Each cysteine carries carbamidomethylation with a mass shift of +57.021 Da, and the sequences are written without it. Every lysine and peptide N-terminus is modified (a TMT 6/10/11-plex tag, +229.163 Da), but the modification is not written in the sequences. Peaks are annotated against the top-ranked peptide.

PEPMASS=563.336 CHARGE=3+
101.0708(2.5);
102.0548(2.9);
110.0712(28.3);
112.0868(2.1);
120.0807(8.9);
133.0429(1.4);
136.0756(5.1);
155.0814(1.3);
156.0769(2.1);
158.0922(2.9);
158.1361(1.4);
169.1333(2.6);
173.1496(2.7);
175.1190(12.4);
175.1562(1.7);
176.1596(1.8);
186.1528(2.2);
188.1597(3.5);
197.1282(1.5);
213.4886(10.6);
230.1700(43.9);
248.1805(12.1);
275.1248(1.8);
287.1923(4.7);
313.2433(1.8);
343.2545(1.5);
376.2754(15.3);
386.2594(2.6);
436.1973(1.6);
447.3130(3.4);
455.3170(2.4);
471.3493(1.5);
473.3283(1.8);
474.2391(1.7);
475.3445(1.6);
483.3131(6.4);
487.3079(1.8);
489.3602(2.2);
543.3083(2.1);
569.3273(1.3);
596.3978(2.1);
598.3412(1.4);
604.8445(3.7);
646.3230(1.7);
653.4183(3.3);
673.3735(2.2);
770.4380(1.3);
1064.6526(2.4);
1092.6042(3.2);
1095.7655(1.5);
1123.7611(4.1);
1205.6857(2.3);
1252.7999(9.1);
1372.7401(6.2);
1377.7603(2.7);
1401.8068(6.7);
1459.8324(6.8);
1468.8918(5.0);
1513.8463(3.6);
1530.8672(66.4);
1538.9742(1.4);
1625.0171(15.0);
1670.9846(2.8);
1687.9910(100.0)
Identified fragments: 102.0548 (imm. E) | 112.0868 (imm. R-NH3) | 133.0429 (imm. C(cam)) | 158.0922 (y1-NH3) | 175.1190 (y1) | 230.1700 (cleaved tag) | 287.1923 (b1) | 436.1973 (y3) | 455.3170 (a3) | 483.3131 (b3) | 596.3978 (b4) | 653.4183 (b5) | 1092.6042 (y7) | 1095.7655 (a7) | 1123.7611 (b7) | 1205.6857 (y8) | 1252.7999 (b8) | 1401.8068 (y10) | 1687.9910 (precursor)
Assignment: GPVLGLKECTR
Reliability: 90%
PTMs: only the fixed ones; Share of listed intensity explained: 46%; Bonds covered: 7 of 10; Protein's organism: Homo sapiens; Specificity: one end was not made by the enzyme; Residues the ladder does not order: P2-V3, L6-K7, C9-T10

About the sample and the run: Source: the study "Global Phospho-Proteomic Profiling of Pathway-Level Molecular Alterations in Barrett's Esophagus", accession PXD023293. The sample material stems from Homo sapiens. Experimental condition: material: esophageal biopsy; multiplexed: Barrett's esophagus, paired adjacent normal and non-Barrett's control biopsies. Proteolysis was carried out with trypsin. Measurements were performed with Q Exactive HF-X as the instrument. Multiply charged fragments may be listed at their singly charged m/z, since the data were charge-deconvoluted.